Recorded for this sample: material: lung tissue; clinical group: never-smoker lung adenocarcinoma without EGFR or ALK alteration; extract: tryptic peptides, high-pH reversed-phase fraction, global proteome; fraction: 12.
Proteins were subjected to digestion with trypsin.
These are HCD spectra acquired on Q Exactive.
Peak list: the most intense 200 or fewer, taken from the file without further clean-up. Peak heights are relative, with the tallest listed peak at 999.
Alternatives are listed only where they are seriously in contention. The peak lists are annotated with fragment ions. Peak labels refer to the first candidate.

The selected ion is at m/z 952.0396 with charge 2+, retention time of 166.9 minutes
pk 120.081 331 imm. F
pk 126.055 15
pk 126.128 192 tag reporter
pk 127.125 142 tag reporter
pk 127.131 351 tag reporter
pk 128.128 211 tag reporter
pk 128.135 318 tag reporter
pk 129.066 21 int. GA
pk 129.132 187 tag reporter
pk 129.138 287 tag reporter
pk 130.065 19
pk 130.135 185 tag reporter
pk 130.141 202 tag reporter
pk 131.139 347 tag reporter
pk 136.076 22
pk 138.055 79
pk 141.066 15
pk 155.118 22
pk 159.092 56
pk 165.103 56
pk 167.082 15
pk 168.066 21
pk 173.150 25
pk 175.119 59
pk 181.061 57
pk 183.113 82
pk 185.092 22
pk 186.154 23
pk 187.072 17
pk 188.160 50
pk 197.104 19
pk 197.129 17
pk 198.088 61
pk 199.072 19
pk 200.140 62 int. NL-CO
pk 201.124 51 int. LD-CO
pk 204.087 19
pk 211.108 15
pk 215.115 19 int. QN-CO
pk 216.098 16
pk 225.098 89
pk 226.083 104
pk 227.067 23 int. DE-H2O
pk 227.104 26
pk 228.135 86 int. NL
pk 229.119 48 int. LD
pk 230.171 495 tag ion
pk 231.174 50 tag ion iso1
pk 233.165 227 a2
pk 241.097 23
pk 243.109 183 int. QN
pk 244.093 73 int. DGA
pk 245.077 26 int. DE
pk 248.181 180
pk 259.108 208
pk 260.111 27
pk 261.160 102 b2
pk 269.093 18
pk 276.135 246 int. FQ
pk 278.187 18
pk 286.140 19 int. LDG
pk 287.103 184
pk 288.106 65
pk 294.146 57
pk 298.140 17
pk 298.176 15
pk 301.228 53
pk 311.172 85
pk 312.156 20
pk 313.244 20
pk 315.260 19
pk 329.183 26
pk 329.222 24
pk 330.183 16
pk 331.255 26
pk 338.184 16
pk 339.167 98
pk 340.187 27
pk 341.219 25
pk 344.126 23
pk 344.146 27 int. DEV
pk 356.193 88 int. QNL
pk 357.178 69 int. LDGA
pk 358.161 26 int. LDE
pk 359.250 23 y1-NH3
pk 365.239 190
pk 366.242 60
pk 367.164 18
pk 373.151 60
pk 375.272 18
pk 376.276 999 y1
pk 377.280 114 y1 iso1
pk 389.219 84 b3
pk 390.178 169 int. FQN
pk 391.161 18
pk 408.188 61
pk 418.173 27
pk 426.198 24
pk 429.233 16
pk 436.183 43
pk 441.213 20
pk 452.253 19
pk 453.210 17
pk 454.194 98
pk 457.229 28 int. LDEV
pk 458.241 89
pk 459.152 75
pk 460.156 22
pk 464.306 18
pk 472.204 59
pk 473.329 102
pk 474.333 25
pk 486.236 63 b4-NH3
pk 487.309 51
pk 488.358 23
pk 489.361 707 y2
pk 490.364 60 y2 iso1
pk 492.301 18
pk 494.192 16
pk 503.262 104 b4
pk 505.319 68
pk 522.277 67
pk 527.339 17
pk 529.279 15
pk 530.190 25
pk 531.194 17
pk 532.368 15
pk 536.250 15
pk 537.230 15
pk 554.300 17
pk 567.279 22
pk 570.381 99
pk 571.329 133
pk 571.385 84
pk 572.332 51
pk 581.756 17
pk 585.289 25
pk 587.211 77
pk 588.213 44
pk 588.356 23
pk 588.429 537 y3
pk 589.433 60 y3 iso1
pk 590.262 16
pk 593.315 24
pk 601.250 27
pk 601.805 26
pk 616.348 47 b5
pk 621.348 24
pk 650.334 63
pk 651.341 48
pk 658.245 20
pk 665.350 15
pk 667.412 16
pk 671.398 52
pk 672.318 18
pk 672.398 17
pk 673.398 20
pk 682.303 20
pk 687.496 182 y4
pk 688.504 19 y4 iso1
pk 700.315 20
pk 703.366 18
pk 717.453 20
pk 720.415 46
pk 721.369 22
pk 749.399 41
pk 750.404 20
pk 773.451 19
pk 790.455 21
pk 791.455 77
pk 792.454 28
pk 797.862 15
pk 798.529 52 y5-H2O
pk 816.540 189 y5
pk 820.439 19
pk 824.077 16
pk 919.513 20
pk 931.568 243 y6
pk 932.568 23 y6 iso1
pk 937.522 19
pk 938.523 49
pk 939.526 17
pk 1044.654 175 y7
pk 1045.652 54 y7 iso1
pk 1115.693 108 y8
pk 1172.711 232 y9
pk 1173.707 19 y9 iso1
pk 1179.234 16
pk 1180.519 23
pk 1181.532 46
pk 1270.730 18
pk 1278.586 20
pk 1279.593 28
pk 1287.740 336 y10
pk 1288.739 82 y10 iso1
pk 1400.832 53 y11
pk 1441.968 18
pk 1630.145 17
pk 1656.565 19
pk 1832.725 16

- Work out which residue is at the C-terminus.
  It is lysine (K).

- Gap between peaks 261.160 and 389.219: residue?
  Delta = 128.059; match: glutamine (Q) (residue mass 128.059).

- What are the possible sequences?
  {"IFQNLDGALDEVVLK(tmt)": "99%"}

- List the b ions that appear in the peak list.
  b2, b3, b4 and b5.

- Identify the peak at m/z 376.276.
  Ion: y1. m/z: 376.276. Corresponds to the last residue (K), charge 1+.

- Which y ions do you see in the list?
  y1, y2, y3, y4, y5, y6, y7, y8, y9, y10 and y11.

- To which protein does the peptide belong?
  Procollagen-lysine,2-oxoglutarate 5-dioxygenase 1 (PLOD1, Q02809), residues 206 to 220.